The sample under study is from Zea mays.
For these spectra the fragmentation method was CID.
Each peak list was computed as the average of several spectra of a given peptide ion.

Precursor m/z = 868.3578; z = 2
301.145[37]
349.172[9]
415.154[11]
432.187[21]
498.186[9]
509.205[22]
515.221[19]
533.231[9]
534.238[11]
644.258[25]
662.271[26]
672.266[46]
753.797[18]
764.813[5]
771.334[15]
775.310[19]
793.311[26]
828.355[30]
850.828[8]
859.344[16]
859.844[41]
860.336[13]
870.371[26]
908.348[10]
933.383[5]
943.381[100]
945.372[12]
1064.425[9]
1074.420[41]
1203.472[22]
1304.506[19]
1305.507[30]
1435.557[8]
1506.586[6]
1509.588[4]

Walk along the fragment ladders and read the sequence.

For the precursor at m/z 868.3578 in charge state 2+, the neutral mass is 1734.701 Da.

Reading from the C-terminal end, the y series starts at water plus a proton (19.018):
y? 349.172: +330.154 = a gap, not read here
y? 509.205: +160.033 = possibly C + G
y? 672.266: +163.061 = Y
y? 771.334: +99.068 = V
y? 828.355: +57.021 = G
y? 943.381: +115.026 = perhaps D
y? 1074.420: +131.039 = M
y? 1203.472: +129.052 = E
y? 1304.506: +101.034 = T
y? 1435.557: +131.051 = M
y? 1506.586: +71.029 = A
From the end of the y ladder to the whole peptide (MH+): 229.12 = possibly Q + T

The b series is read from the N-terminus and starts from a proton (1.007):
b? 301.145: +300.138 = possibly H + Y, or N + W
b? 432.187: +131.042 = M
b? 533.231: +101.044 = T
b? 662.271: +129.040 = E
b? 793.311: +131.040 = M
b? 908.348: +115.037 = perhaps D
b? 1064.425: +156.077 = possibly G + V

The steps fix [229.12]AMTEM[115.037]GVY[160.033][330.154], where a mass stands for residues that they leave open.

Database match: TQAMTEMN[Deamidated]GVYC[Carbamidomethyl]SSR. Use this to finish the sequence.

229.12 = TQ (calculated 229.106)
115.037 = N[Deamidated] (calculated 115.027)
160.033 = C[Carbamidomethyl] (calculated 160.031)
330.154 = SSR (calculated 330.165)
Whole peptide: calculated 1734.701 Da, measured 1734.701.

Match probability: 0.99
Marked peaks:
ion	m/z
b3	301.145
y3	349.172
b4-NH3	415.154
b4	432.187
y4	509.205
b5-H2O	515.221
b5	533.231
b6-H2O	644.258
b6	662.271
y5	672.266
y13^2	753.797
y6	771.334
b7-H2O	775.310
b7	793.311
y7	828.355
p-H2O^2	859.344
p-NH3^2	859.844
p-NH3^2 13C	860.336
b8	908.348
y8	943.381
b10	1064.425
y9	1074.420
y10	1203.472
y11	1304.506
y11 13C	1305.507
y12	1435.557
y13	1506.586